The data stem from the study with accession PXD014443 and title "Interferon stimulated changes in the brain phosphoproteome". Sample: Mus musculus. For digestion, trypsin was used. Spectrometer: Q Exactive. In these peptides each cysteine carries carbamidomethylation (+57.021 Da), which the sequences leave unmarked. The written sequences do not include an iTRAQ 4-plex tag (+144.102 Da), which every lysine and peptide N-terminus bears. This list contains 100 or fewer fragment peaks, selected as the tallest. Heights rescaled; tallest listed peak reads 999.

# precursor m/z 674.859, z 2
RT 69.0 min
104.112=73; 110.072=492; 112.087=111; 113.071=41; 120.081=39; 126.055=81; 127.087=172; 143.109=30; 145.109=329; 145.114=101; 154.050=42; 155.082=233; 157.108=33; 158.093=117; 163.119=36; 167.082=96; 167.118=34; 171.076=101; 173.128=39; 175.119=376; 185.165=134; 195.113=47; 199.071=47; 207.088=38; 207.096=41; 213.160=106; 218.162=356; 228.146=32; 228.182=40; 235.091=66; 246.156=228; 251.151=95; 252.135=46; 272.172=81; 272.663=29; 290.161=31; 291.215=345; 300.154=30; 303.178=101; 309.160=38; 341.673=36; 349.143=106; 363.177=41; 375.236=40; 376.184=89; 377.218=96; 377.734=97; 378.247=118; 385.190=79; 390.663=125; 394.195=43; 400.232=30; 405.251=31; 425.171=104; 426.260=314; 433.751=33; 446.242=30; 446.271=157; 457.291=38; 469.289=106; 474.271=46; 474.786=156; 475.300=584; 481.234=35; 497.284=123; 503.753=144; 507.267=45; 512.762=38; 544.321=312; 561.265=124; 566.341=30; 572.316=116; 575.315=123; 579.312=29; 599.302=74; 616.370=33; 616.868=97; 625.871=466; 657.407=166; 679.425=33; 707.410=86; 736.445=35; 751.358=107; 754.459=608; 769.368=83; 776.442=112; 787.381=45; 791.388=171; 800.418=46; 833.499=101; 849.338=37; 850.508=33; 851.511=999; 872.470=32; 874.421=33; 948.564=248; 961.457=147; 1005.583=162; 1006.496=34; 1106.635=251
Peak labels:
291.215,y1
378.247,y2
475.300,y3
246.156,b1
303.178,b2
400.232,b3
497.284,b4
874.421,b7
457.291,y3-H2O
544.321,y4-H3PO4
657.407,y5-H3PO4
754.459,y6-H3PO4
377.734,y6-H3PO4^2
851.511,y7-H3PO4
426.260,y7-H3PO4^2
948.564,y8-H3PO4
474.786,y8-H3PO4^2
1005.583,y9-H3PO4
776.442,b7-H3PO4
218.162,a1
469.289,a4
625.871,precursor-H3PO4^2
127.087,int. GP-CO
155.082,int. GP
167.118,int. PP-CO
195.113,int. PP
252.135,int. GPP
405.251,int. PPPI
145.109,whole tag
Ranked matches:
* TGPPPIS(+79.97)PSK - confident
Elemental formula: C52[13C]6H98N13[15N]2O19P
Calculated monoisotopic mass: 1347.7043 Da
Share of listed intensity explained: 53%
Bonds covered: 7 of 9
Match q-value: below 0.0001
From protein: Transcription cofactor vestigial-like protein 4 (Vgll4, Q80V24)
Neutral mass: 1347.703 Da
Order not shown by the fragments: P5-S7